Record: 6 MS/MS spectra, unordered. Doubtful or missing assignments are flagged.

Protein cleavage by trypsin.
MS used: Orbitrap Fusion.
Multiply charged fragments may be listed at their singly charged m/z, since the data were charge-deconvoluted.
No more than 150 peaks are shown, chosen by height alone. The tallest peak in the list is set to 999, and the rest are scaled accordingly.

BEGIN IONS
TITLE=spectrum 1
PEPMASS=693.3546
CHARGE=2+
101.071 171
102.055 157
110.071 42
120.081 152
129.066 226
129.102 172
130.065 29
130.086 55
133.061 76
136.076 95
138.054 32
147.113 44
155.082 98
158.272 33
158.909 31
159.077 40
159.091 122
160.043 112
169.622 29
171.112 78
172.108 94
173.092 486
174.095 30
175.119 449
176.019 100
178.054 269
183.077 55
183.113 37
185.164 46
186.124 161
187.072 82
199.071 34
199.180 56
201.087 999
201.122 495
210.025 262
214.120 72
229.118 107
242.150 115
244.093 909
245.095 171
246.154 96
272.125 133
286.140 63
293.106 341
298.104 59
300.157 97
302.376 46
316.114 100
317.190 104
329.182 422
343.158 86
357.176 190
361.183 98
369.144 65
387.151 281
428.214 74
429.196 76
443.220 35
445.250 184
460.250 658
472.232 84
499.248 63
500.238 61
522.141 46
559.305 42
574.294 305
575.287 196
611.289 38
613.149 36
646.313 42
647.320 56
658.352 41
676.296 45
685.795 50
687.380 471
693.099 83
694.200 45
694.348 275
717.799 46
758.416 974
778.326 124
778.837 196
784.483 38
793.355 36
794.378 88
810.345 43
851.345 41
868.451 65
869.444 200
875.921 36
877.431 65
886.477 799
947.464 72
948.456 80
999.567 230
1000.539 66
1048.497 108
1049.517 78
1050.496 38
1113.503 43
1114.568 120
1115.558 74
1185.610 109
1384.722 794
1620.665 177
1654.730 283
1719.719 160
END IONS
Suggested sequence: AEADLQALEQAAR
Probability correct: 0.99
Modifications: none
Chemical formula: C57H96N18O22
Neutral mass: 1384.695 Da
Interpreted peaks: {"175.119": "y1", "246.154": "y2", "317.190": "y3", "445.250": "y4", "574.294": "y5", "687.380": "y6", "758.416": "y7", "886.477": "y8", "999.567": "y9", "1114.568": "y10", "1185.610": "y11", "201.087": "b2", "272.125": "b3", "387.151": "b4", "500.238": "b5", "868.451": "y8-H2O", "869.444": "y8-NH3", "183.077": "b2-H2O", "369.144": "b4-H2O", "173.092": "a2", "298.104": "internal EAD-H2O", "300.157": "internal ADL", "316.114": "internal EAD", "357.176": "internal DLQ", "428.214": "internal ADLQ", "429.196": "internal EADL", "101.071": "imm Q", "102.055": "imm E", "174.095": "a2+i"}

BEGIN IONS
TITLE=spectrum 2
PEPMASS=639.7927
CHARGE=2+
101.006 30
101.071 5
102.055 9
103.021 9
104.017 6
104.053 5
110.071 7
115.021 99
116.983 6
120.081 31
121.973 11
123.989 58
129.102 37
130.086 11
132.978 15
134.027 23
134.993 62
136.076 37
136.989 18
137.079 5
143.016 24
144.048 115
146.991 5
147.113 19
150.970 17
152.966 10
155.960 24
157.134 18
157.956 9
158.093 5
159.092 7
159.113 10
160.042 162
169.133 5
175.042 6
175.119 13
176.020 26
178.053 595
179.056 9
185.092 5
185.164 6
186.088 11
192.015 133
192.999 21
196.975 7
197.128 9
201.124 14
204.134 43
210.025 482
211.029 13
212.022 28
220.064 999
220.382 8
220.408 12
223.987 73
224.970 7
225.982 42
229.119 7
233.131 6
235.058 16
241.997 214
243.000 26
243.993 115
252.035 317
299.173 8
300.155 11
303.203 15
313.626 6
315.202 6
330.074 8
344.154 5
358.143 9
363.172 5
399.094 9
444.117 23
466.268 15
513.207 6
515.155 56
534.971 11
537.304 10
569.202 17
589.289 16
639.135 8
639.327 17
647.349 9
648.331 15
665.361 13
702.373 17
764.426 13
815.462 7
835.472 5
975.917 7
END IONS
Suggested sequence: C(+39.99)DANAVQAYVGK
Probability correct: 0.35
Neutral mass: 1277.571 Da
Interpreted peaks: {"147.113": "y1", "204.134": "y2", "303.203": "y3", "466.268": "y4", "537.304": "y5", "665.361": "y6", "764.426": "y7", "835.472": "y8", "330.074": "b3", "444.117": "b4", "515.155": "b5", "129.102": "y1-H2O", "130.086": "y1-NH3", "648.331": "y6-NH3", "101.071": "imm Q", "136.076": "imm Y", "137.079": "imm Y+i"}

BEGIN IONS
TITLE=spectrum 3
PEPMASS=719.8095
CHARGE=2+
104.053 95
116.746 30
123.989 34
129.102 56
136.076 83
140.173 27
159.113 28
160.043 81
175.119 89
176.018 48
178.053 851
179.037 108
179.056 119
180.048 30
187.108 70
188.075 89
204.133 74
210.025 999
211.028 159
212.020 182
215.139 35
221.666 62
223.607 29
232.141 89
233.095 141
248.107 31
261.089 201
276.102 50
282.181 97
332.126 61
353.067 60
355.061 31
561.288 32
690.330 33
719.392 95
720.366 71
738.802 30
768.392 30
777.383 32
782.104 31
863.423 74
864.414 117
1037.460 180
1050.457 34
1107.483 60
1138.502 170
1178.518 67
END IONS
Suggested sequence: MEAGN(+0.98)GSTEDLTGR
Probability correct: 0.95
Modifications: deamidation on N5
Chemical formula: C55H91N17O26S
Neutral mass: 1437.604 Da
Interpreted peaks: {"175.119": "y1", "232.141": "y2", "561.288": "y5", "690.330": "y6", "1050.457": "y10", "1107.483": "y11", "1178.518": "y12", "261.089": "b2", "332.126": "b3", "233.095": "a2", "104.053": "imm M"}

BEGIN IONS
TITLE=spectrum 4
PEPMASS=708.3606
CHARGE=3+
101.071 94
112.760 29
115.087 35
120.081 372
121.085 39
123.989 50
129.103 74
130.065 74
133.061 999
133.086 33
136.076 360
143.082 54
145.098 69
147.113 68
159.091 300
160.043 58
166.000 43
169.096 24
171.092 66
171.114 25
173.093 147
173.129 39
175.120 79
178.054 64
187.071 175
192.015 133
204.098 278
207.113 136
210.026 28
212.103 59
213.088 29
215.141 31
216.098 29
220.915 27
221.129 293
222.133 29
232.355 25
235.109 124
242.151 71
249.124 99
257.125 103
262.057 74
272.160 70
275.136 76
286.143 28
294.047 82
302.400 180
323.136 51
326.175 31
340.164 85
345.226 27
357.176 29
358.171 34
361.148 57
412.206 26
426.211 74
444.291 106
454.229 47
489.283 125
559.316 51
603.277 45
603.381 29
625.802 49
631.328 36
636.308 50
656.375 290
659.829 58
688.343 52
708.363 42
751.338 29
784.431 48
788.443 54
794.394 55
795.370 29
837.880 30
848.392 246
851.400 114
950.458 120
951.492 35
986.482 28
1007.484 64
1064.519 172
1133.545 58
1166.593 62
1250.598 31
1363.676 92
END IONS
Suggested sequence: AYLDAGIDGLFSDQPDVAVR selected as M+1
Probability correct: 0.85
Modifications: none
Chemical formula: C94H144N24O32
Neutral mass: 2122.060 Da (M+1 peak)
Interpreted peaks: {"175.120": "y1", "345.226": "y3", "444.291": "y4", "559.316": "y5", "656.375": "y6", "784.431": "y7", "986.482": "y9", "1133.545": "y10", "235.109": "b2", "207.113": "a2", "242.151": "internal AGI", "357.176": "internal LDAG", "101.071": "imm Q", "120.081": "imm F", "136.076": "imm Y", "121.085": "imm F+i"}

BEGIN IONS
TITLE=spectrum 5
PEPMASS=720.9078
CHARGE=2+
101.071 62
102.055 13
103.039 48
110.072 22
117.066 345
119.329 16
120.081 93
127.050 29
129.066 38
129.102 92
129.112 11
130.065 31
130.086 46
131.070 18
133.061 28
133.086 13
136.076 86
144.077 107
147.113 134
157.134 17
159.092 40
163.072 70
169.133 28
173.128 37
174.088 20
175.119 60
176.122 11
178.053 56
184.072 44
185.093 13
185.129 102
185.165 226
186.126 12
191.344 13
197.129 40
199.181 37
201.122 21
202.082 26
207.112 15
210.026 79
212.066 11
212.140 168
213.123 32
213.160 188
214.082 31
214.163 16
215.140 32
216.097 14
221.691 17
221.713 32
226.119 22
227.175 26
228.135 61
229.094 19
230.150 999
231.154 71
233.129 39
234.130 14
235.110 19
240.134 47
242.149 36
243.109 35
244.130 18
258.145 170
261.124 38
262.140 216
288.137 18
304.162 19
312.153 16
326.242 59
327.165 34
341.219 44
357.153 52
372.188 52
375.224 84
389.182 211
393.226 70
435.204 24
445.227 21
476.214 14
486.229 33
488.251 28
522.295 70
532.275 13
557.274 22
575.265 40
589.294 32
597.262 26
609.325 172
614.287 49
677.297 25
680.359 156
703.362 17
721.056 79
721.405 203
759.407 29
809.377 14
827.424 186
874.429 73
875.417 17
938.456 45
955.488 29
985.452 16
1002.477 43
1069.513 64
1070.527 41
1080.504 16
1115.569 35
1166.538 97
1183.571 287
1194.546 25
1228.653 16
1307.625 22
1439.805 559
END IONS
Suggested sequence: VLLLQN(+0.98)GLGVEER
Probability correct: 0.85
Modifications: deamidation on N6
Chemical formula: C63H109N17O21
Neutral mass: 1439.801 Da
Interpreted peaks: {"175.119": "y1", "304.162": "y2", "532.275": "y4", "589.294": "y5", "759.407": "y7", "874.429": "y8", "1002.477": "y9", "1115.569": "y10", "1228.653": "y11", "213.160": "b2", "326.242": "b3", "985.452": "y9-NH3", "185.165": "a2", "101.071": "imm Q", "102.055": "imm E", "176.122": "y1+i", "214.163": "b2+i"}

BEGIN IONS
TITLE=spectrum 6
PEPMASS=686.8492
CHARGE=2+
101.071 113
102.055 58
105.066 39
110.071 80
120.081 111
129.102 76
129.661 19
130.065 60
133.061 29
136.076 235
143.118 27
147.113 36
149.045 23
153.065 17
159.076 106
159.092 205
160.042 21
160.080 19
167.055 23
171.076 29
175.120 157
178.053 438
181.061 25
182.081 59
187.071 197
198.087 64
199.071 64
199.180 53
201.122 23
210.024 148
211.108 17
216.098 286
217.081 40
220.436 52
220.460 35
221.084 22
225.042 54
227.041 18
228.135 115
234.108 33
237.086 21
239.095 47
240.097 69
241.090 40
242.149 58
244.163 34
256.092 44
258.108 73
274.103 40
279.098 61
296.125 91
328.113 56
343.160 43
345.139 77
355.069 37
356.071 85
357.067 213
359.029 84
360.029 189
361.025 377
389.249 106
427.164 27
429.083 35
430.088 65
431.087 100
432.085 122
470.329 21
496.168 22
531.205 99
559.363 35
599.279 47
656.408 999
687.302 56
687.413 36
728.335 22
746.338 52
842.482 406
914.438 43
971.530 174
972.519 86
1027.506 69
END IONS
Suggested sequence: no reliable match
Neutral mass: 1371.684 Da